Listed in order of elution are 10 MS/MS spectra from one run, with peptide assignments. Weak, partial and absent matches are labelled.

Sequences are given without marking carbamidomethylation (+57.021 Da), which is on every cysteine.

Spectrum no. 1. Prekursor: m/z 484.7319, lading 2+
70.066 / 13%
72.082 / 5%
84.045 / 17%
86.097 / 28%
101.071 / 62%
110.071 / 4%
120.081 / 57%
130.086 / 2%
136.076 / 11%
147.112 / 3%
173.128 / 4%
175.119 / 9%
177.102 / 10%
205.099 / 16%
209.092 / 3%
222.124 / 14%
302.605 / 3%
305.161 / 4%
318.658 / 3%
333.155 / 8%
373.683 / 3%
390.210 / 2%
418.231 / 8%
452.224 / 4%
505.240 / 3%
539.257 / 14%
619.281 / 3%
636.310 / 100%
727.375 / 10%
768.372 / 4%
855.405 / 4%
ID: FGQPSGGYR
Confidence in the match: 99%
Modifications: none | Mass error: -2.0 ppm | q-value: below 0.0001 | Order not shown by the fragments: F1-G2, G6-Y8
Peak annotations:
- 175.119: y1
- 452.224: y4
- 539.257: y5
- 636.310: y6
- 318.658: y6^2
- 205.099: b2
- 333.155: b3
- 619.281: y6-17
- 373.683: y7-18^2
- 177.102: a2
- 305.161: a3
- 70.066: imm. P
- 84.045: imm. Q-17
- 101.071: imm. Q
- 120.081: imm. F
- 136.076: imm. Y

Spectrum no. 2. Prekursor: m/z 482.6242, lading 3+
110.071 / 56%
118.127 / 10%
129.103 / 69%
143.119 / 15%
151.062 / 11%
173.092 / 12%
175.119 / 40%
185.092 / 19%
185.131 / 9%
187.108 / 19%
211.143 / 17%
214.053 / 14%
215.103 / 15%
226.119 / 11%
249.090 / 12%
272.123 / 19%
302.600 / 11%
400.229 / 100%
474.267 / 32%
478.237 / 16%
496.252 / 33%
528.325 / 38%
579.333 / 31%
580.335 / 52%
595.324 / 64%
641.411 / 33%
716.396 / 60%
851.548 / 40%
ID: HGTTVVPLIKPGAR
Confidence in the match: 90%
Modifications: none | Mass error: -0.5 ppm | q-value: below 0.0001 | Order not shown by the fragments: H1-V5, P7-L8, P11-A13
Peak annotations:
- 175.119: y1
- 400.229: y4
- 528.325: y5
- 641.411: y6
- 851.548: y8
- 496.252: b5
- 595.324: b6
- 478.237: b5-18
- 211.143: PL internal
- 226.119: PGA internal
- 110.071: imm. H

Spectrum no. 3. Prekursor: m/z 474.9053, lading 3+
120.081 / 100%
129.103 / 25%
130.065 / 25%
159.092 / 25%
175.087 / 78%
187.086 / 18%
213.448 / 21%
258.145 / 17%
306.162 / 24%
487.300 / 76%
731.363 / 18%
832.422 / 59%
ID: FWTGVTEDPKSR
Confidence in the match: 90%
Modifications: none | Mass error: +0.1 ppm | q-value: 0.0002 | Order not shown by the fragments: F1-V5, E7-D8, P9-R12
Peak annotations:
- 487.300: y4
- 731.363: y6
- 832.422: y7
- 306.162: a2
- 258.145: TGV internal
- 120.081: imm. F
- 159.092: imm. W

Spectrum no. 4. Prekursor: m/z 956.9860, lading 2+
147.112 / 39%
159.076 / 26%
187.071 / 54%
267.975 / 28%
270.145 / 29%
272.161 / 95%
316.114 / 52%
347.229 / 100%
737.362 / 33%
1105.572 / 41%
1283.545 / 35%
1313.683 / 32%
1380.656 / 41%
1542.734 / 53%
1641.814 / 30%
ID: SALVGGDHAGSEAEVSVTVK
Confidence in the match: 90%
Modifications: none | Mass error: +1.9 ppm | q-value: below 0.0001 | Order not shown by the fragments: S1-A2, G5-D7, G10-V15, S16-V17, T18-V19
Peak annotations:
- 147.112: y1
- 347.229: y3
- 1105.572: y11
- 1313.683: y13
- 1542.734: y16
- 1641.814: y17
- 159.076: b2
- 272.161: b3
- 737.362: b8
- 1380.656: b15

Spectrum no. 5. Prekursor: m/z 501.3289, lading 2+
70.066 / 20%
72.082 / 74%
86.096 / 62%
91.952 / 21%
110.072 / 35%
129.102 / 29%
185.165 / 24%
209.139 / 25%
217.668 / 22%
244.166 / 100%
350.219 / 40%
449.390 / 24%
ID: VLHVPIVPK
Confidence in the match: 90%
Modifications: none | Mass error: -0.1 ppm | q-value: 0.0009 | Order not shown by the fragments: V1-H3, V4-V7, P8-K9
Peak annotations:
- 244.166: y2
- 350.219: b3
- 129.102: y1-18
- 185.165: a2
- 70.066: imm. P
- 72.082: imm. V
- 86.096: imm. L/I
- 110.072: imm. H

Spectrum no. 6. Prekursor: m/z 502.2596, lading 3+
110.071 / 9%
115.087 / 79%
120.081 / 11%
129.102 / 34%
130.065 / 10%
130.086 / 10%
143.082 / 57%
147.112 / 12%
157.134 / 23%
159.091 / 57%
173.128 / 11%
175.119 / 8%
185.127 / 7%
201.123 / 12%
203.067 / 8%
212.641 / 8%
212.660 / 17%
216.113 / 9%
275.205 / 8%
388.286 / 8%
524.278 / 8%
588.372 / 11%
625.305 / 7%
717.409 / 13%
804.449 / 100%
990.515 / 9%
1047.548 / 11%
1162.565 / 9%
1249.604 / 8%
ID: AAIEEAFTLTADPR
Confidence in the match: 90%
Modifications: none | Mass error: +0.0 ppm | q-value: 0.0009 | Order not shown by the fragments: E4-P13
Peak annotations:
- 175.119: y1
- 1249.604: y11
- 625.305: y11^2
- 143.082: b2
- 115.087: a2
- 120.081: imm. F

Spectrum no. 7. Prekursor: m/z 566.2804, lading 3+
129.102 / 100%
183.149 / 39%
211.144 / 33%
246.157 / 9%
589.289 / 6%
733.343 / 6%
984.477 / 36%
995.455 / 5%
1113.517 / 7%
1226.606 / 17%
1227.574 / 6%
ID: DTHRQLDEIIDDAR
Confidence in the match: 60%
Peak annotations:
- 246.157: y2
- 589.289: y5
- 995.455: b8

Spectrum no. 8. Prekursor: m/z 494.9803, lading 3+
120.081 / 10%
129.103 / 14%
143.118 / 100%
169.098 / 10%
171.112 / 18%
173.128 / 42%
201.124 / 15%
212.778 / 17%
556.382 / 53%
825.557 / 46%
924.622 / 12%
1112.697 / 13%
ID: GITVSTVGLVPAIKK
Confidence in the match: 90%
Modifications: none | Mass error: +0.6 ppm | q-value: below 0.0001 | Order not shown by the fragments: G1-I2, T3-V4, S5-T6, G8-V10, P11-K15
Peak annotations:
- 556.382: y5
- 825.557: y8
- 924.622: y9
- 1112.697: y11
- 171.112: b2
- 129.103: y1-18
- 143.118: a2
- 169.098: PA internal
- 173.128: TV-28 internal
- 201.124: TV internal

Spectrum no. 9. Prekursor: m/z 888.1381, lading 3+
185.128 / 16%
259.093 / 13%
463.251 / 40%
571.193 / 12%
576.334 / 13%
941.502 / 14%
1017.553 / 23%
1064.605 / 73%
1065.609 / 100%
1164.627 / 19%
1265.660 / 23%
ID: AISVAKADGQVEEVTFDNVIIATGSK
Confidence in the match: 90%
Modifications: none | Mass error: +2.4 ppm | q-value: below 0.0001 | Order not shown by the fragments: A1-I2, S3-Q10, V11-V14, D17-I20, A22-K26
Peak annotations:
- 463.251: y5
- 576.334: y6
- 1017.553: y10
- 1164.627: y11
- 1265.660: y12
- 185.128: b2
- 941.502: b10
- 259.093: EE internal

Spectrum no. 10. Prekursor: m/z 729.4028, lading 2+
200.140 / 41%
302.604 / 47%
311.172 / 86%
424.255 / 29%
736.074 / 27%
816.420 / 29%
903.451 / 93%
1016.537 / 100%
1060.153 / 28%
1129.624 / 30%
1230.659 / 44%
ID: NLTIISDALDNIR
Confidence in the match: 90%
Modifications: none | Mass error: +1.7 ppm | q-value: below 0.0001 | Order not shown by the fragments: N1-L2, D7-R13
Peak annotations:
- 816.420: y7
- 903.451: y8
- 1016.537: y9
- 1129.624: y10
- 1230.659: y11
- 311.172: b3-18
- 424.255: b4-18
- 200.140: a2

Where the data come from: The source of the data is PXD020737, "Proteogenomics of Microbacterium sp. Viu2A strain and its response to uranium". The sample was prepared from Microbacterium sp. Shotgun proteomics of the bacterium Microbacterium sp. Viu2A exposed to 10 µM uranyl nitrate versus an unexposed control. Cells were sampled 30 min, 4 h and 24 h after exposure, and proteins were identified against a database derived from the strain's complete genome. Experimental condition: strain: Viu2A. The proteins underwent trypsin digestion. Source instrument: Q Exactive HF.